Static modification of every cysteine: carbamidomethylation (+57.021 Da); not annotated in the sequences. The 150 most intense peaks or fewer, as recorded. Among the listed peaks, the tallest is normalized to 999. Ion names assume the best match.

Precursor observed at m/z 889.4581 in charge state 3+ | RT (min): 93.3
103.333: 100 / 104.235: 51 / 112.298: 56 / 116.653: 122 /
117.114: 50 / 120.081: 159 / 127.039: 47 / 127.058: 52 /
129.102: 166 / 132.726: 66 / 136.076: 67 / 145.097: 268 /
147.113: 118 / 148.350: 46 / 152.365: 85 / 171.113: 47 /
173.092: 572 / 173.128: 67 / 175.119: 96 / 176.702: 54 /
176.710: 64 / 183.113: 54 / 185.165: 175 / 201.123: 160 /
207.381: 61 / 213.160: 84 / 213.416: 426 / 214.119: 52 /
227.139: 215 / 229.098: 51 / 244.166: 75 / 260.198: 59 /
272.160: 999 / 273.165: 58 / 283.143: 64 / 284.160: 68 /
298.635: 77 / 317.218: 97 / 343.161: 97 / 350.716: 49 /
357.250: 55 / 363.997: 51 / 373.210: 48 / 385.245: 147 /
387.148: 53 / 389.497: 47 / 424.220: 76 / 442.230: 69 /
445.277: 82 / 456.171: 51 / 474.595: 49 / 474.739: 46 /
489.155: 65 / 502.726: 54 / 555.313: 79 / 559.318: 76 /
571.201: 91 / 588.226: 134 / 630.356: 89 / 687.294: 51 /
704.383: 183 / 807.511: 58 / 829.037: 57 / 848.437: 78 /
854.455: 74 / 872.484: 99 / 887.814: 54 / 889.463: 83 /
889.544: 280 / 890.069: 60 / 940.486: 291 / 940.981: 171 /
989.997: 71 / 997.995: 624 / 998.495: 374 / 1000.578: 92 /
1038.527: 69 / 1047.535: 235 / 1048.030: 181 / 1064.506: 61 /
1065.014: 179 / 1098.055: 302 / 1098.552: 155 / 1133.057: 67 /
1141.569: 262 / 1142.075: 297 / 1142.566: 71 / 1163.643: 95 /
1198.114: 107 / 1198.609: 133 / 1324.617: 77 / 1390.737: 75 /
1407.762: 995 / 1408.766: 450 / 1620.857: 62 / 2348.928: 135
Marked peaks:
| m/z | ion |
|---|---|
| 120.081 | immonium F |
| 129.102 | y1-H2O+ |
| 136.076 | immonium Y |
| 145.097 | a2+ |
| 147.113 | y1+ |
| 171.113 | int. AV |
| 173.092 | b2+ |
| 173.128 | int. IS-CO |
| 183.113 | int. IS-H2O |
| 185.165 | int. VI-CO |
| 201.123 | int. IS |
| 213.160 | int. VI |
| 214.119 | int. NV |
| 244.166 | a3+ |
| 260.198 | y2+ |
| 272.160 | b3+ |
| 273.165 | b3+ M+1 |
| 317.218 | y3+ |
| 357.250 | a4+ |
| 385.245 | b4+ |
| 445.277 | y4+ |
| 555.313 | b6-H2O+ |
| 559.318 | y5+ |
| 630.356 | y6+ |
| 704.383 | y12++ |
| 854.455 | y15++ |
| 872.484 | y8+ |
| 889.463 | prec+++ |
| 940.486 | y17++ |
| 940.981 | y17++ M+1 |
| 997.995 | y18++ |
| 998.495 | y18++ M+1 |
| 1000.578 | y9+ |
| 1038.527 | y19-H2O++ |
| 1047.535 | y19++ |
| 1048.030 | y19++ M+1 |
| 1098.055 | y20++ |
| 1098.552 | y20++ M+1 |
| 1133.057 | y21-NH3++ |
| 1141.569 | y21++ |
| 1142.075 | y21++ M+1 |
| 1163.643 | y10+ |
| 1198.114 | y22++ |
| 1198.609 | y22++ M+1 |
| 1390.737 | y12-NH3+ |
| 1407.762 | y12+ |
| 1408.766 | y12+ M+1 |
| 1620.857 | y14+ |
Ranking:
- TAVISTVN(deam)GDSNVPFYKELANQGLK, probability 99%
Modifications: deamidation on N8; Elemental formula: C118H188N30O40; Theoretical neutral mass: 2665.3599 Da; Mass error: -2.8 ppm; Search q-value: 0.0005; Stretches of unproven order: T1-A2, G9-D10, N12-V13, P14-F15, E18-L19

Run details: Proteins were cut into peptides with trypsin. Acquisition instrument: Q Exactive HF.